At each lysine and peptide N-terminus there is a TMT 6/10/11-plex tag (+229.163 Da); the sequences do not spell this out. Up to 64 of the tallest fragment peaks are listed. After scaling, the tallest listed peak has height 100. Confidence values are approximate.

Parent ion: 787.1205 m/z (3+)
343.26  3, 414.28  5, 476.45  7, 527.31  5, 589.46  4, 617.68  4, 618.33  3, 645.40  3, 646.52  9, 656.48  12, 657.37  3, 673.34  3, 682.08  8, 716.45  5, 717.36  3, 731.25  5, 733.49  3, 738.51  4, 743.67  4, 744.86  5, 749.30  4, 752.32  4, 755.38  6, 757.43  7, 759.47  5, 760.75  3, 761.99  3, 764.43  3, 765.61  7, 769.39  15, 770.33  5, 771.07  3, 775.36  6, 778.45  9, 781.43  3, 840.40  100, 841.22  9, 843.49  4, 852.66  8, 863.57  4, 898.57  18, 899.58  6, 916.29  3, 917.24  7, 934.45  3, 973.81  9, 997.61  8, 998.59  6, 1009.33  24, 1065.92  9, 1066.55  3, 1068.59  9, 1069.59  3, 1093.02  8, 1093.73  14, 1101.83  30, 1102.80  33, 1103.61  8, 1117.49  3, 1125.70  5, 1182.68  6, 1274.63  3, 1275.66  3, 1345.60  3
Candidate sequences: {"LALEELVAGGPEAFAAFLRR": "firm"}
Modifications: only the fixed ones
Molecular formula: C106[13C]4H176N27[15N]O29
Mass error: +5.7 ppm
Explained intensity: 51%
Cleavages seen: 10 of 19
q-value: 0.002
Source protein: Protein FAM83D (FAM83D, Q9H4H8)
Fragment matches: 733.49 y6, 589.46 y10 2+, 646.52 y12 2+, 682.08 y13 2+, 852.66 y16 2+, 917.24 y17 2+, 973.81 y18 2+, 1009.33 y19 2+, 343.26 b1, 414.28 b2, 527.31 b3, 656.48 b4, 898.57 b6, 997.61 b7, 1068.59 b8, 1125.70 b9, 1182.68 b10, 645.40 y5-NH3, 716.45 y6-NH3, 840.40 b15-H2O 2+, 657.37 b4 13C, 899.58 b6 13C, 998.59 b7 13C, 1069.59 b8 13C

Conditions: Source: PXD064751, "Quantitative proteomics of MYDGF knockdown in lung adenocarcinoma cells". Source species: Homo sapiens. enzyme=trypsin. Instrument: Orbitrap Fusion Lumos, CID. Fragment masses are of low resolution, good to about 0.5 m/z.